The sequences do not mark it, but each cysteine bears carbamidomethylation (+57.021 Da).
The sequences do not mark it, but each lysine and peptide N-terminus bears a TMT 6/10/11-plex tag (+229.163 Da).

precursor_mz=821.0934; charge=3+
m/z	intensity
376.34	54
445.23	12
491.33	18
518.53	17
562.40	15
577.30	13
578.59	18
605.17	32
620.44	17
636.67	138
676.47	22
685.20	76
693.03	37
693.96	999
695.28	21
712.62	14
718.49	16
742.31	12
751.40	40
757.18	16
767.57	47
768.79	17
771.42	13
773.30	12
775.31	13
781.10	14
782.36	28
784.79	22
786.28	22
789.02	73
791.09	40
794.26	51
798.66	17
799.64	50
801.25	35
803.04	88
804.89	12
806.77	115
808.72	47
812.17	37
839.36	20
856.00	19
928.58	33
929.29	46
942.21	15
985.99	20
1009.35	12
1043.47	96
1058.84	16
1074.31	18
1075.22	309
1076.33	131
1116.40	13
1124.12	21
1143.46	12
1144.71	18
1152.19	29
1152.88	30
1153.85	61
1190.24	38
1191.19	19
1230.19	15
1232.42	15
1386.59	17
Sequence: NTCPPKDDPQVMEDK
Match probability: 99%
Modified residues: only the fixed ones
Calculated mass: 2460.2597 Da
Matched intensity: 57%
Cleavages seen: 6 of 14
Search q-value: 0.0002
From protein: Proline-rich protein 3 (PRR3, P79522)
Position in protein: 141-155
Residues whose order the peaks leave open: N1-C3, P4-D7, P9-Q10, M12-D14
Peak identities:
y4: 751.40
y7: 1075.22
y12^2: 929.29
b3: 605.17
b7^2: 636.67
b8^2: 693.96
b10^2: 806.77
b14^2: 1043.47
b5-NH3: 782.36
y7 iso1: 1076.33

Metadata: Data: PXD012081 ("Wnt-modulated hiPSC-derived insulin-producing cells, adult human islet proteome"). The sample comes from Homo sapiens. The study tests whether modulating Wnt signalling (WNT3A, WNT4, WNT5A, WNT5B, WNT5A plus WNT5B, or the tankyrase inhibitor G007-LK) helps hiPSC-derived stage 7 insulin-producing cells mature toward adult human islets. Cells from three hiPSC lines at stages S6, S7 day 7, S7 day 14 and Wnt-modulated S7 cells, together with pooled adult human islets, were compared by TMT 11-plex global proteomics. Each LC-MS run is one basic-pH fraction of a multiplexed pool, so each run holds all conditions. Conditions of this sample: run type: fraction series; material: hiPSC-derived pancreatic endocrine cells and adult pancreatic islets (mixed in TMT pool); extract: basic pH reversed-phase peptide fraction. Peptides were produced with trypsin as the protease. The spectra come from Orbitrap Fusion, and fragmentation was by CID. MS2 resolution: low (0.5 m/z tolerance).